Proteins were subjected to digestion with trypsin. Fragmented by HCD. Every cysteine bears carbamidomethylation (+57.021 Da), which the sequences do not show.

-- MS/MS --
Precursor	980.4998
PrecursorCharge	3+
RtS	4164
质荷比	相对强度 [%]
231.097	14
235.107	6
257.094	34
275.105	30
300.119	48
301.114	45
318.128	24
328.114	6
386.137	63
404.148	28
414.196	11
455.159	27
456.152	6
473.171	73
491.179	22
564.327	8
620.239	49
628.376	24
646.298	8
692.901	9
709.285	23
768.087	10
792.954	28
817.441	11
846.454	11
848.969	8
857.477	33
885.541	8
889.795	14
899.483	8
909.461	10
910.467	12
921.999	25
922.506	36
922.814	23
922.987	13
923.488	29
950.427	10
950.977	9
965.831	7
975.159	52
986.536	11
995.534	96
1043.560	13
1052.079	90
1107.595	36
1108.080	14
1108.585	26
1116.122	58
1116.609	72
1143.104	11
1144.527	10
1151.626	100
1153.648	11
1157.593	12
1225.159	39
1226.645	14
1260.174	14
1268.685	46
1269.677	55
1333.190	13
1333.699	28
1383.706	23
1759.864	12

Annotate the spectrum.
mz,ion
231.097,TE internal
235.107,SF internal
257.094,b2-H2O
275.105,b2
300.119,TES-H2O internal
318.128,TES internal
386.137,b3-H2O
404.148,b3
473.171,b4-H2O
491.179,b4
564.327,y10^2
620.239,b5-H2O
628.376,y6
692.901,y12^2
709.285,b6
792.954,y14^2
848.969,y15-NH3^2
857.477,y15^2
885.541,y8
921.999,y16^2
922.506,y16^2 M+1
922.814,y24^3
950.427,b8
986.536,y17-H2O^2
995.534,y17^2
1043.560,y18-NH3^2
1052.079,y18^2
1107.595,y19-NH3^2
1116.122,y19^2
1143.104,y20-NH3^2
1151.626,y20^2
1225.159,y21^2
1260.174,y22-NH3^2
1268.685,y22^2
1333.190,y23^2
1333.699,y23^2 M+1
1383.706,y24^2

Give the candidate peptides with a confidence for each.
[Acetyl]-MTESFAQLFEESLKEIETRPGSIVR
Reliability: very strong, 99%